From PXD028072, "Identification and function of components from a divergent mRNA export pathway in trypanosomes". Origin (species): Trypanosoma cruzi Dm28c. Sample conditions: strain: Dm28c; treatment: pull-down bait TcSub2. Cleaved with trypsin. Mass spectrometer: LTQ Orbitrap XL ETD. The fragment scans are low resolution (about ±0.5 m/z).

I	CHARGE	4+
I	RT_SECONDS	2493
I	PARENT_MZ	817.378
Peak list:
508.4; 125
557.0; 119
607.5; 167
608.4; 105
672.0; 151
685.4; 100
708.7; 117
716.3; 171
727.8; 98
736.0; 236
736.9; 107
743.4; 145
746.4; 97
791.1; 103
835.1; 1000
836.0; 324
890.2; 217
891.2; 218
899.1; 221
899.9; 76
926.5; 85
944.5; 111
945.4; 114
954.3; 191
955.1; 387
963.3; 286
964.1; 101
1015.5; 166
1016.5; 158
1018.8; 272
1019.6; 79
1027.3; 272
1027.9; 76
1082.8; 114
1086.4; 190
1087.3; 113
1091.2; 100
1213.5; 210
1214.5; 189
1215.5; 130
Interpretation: MFAHGGDPMAAQQQQPGVMAPTSGQPHQFSK
Chance of being right: 0.90
Modifications: none; Formula: C140H212N42O43S3; Theoretical neutral mass: 3265.4856 Da; Bonds covered: 10 of 30; Observed mass: 3265.483 Da; Residues the ladder does not order: M1-D7, P8-M9, P16-V18, M19-A20, P21-T22, S23-Q25, P26-K31
Fragment ions: b10^2+ or y9^2+ at 508.4, b13^2+ at 672.0, b7 at 716.3, b14^2+ at 736.0, y6 at 743.4, y16^2+ at 835.1, y17^2+ at 899.1, b18^2+ at 926.5, b9 at 944.5, y9 at 1015.5, b20^2+ at 1027.9, b11 at 1086.4, b11 M+1 at 1087.3, y20^2+ at 1091.2, y11 at 1213.5